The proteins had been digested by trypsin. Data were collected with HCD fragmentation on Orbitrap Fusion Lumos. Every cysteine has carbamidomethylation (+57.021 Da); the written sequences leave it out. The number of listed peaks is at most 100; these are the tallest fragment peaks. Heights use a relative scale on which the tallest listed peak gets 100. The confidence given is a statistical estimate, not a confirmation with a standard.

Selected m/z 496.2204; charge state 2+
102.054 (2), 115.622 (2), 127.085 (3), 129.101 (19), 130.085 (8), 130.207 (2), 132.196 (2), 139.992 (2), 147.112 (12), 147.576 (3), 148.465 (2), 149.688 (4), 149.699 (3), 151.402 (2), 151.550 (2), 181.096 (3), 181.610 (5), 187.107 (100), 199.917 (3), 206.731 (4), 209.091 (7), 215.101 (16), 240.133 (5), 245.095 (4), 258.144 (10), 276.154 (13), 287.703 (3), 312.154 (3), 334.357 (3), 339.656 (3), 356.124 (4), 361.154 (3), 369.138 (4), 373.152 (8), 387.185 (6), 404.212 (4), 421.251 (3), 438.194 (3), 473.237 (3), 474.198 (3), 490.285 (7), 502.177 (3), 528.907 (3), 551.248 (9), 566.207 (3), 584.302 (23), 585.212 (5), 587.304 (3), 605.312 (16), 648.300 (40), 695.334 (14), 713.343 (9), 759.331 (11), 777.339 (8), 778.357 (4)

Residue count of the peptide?
Residue count: 8.

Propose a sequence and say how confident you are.
DVEPM(+15.99)QEK - 99%

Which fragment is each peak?
102.054 Imm-E
129.101 y1-18
130.085 y1-17
147.112 y1
187.107 a2
215.101 b2
245.095 int(PM(+15.99))
258.144 y2-18
276.154 y2
373.152 int(PM(+15.99)Q)
387.185 y3-17
404.212 y3
551.248 y4
584.302 y5-64
648.300 y5
713.343 y6-64
759.331 y6-18
777.339 y6

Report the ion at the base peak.
The signal at m/z 187.107 corresponds to a2, namely the first 2 residues (DV), charge 1+, minus CO.